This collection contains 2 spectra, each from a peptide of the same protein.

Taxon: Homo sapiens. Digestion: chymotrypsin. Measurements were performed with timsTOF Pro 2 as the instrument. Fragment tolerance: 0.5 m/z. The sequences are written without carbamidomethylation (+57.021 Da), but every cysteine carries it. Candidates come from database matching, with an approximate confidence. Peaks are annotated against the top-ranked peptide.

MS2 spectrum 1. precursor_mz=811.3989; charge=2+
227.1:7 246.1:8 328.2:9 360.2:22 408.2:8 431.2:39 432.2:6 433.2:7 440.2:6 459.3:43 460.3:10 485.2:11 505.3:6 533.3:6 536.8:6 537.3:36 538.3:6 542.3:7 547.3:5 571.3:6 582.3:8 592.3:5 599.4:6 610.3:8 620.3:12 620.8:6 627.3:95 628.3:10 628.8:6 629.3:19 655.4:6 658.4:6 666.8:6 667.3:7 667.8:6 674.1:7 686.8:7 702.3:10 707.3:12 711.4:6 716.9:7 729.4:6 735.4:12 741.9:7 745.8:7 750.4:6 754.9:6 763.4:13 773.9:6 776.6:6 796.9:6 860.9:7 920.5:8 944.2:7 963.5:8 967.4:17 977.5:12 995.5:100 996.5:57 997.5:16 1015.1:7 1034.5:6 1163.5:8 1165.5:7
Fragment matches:
- 459.3: y(4)
- 702.3: y(6)
- 995.5: y(9)
- 246.1: b(2)
- 360.2: b(3)
- 431.2: b(4)
- 627.3: b(6)
- 920.5: b(9)
- 1034.5: b(10)
- 1163.5: b(11)
- 571.3: y(5)-NH3
- 977.5: y(9)-H2O
- 610.3: b(6)-NH3
- 707.3: b(7)-NH3
- 599.4: a(6)
- 432.2: b(4) M+1
- 460.3: y(4) M+1
- 628.3: b(6) M+1
- 996.5: y(9) M+1
Likeliest peptide: NMNAPVPPVNEPETL
ID confidence: confident, 99%

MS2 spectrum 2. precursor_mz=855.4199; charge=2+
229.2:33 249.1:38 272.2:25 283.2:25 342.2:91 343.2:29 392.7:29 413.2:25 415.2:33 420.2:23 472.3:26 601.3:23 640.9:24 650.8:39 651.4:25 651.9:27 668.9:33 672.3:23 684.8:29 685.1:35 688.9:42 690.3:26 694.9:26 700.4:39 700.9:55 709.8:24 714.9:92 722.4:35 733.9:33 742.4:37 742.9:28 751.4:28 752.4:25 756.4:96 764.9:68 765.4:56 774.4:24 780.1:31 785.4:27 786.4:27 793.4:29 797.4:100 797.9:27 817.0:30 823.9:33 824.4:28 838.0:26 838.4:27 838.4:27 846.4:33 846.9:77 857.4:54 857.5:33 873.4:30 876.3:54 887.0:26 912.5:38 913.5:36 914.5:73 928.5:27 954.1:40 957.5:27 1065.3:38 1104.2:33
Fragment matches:
- 283.2: y(2)
- 601.3: y(5)
- 700.4: y(6)
- 797.4: y(7)
- 685.1: y(12)(2+)
- 797.9: y(14)(2+)
- 229.2: b(2)
- 342.2: b(3)
- 785.4: b(7)
- 846.4: prec-H2O(2+)
Likeliest peptide: DLLEGKEKPVCGTTY
ID confidence: confident, 99%

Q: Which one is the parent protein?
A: Caprin-1 (CAPRIN1, Q14444).

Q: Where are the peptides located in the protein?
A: DLLEGKEKPVCGTTY (216-230), NMNAPVPPVNEPETL (521-535).

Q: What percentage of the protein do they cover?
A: 30 out of 709 residues (4%).